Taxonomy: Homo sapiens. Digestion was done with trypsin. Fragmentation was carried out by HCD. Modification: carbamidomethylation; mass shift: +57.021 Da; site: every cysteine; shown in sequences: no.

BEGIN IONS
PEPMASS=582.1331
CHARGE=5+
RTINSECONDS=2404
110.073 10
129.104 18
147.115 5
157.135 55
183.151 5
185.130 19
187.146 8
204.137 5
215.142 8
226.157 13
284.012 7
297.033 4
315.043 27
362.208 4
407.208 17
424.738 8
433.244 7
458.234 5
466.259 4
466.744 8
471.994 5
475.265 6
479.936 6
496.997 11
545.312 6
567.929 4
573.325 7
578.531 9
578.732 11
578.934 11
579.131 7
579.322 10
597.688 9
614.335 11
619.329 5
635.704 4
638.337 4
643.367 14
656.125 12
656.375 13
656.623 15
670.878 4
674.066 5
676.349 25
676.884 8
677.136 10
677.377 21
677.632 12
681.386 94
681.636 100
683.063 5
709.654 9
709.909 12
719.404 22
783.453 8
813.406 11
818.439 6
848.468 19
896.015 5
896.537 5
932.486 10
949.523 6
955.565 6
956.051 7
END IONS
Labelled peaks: y_1 147.12, y_2 204.14, y_4 362.21, y_5 433.24, y_6 619.33, y_7 676.35, y_8 813.41, y_8++ 407.21, y_12++ 614.34, y_13++ 670.88, y_14++ 719.40, y_14+++ 479.94, y_15++ 783.45, y_17+++ 597.69, y_18+++ 635.70, y_25^5 545.31, y_26^5 567.93, b_2 185.13, y_1-H2O 129.10, a_2 157.14, parent-H2O^5 578.53, parent-NH3^5 578.73, Imm-H 110.07, parent-NH3^5 iso1 578.93, parent-NH3^5 iso2 579.13
Match: ALTGFRNNKNPKKPLTLSLHGWAGTGK
Confidence in the match: firm
Molecular formula: C131H212N40O35 | Monoisotopic mass: 2905.6039 Da | Intensity explained: 36% | Source protein: Torsin-1B (TOR1B, O14657) | Protein positions: 89-115 | Taxon: Homo sapiens | Observed mass: 2905.629 Da | Order not shown by the fragments: T3-K9, P11-K12, T16-L19, G24-T25